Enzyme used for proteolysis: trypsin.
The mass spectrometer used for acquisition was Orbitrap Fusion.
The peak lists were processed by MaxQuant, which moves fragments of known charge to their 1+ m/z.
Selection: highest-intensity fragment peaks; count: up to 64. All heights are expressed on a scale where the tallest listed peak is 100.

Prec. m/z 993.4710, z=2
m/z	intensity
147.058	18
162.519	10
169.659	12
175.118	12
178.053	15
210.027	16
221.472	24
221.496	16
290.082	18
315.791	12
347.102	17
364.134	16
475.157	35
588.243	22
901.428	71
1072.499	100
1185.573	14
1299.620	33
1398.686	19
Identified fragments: none made
Matches: no confident match